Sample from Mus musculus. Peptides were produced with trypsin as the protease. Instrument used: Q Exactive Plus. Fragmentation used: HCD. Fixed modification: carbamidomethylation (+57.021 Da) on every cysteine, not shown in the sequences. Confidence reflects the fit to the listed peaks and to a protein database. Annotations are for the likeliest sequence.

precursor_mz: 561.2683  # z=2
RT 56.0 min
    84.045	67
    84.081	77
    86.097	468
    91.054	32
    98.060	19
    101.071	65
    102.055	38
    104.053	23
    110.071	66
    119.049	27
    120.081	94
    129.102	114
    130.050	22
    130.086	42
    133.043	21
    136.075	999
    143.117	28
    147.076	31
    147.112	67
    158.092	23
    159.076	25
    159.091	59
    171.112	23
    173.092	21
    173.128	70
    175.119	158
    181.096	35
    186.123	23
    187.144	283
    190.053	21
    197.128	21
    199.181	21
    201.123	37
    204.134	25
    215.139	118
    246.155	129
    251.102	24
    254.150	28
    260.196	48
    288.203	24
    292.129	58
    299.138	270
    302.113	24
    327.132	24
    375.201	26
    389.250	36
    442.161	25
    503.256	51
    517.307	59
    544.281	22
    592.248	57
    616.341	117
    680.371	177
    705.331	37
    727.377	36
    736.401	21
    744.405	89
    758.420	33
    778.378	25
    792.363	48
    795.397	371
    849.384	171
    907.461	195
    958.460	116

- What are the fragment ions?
  y1 +R 175.119, y2 +L 288.203, y3 +T 389.250, y4 +Q 517.307, y5 +Y 680.371, y6 +D 795.397, y7 +Y 958.460, b2 +YY 327.132, b3 +D 442.161, y1-NH3 158.092, y6-NH3 778.378, a2 299.138, internal TL-CO 187.144, internal TL-H2O 197.128, internal TL 215.139, internal YQ 292.129, Q-NH3 immonium 84.045, L/I immonium 86.097, Q immonium 101.071, Y immonium 136.075

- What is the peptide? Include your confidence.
  YYDYQTLR
Match probability: 99%
Also possible: none found

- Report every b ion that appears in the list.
  b2 and b3.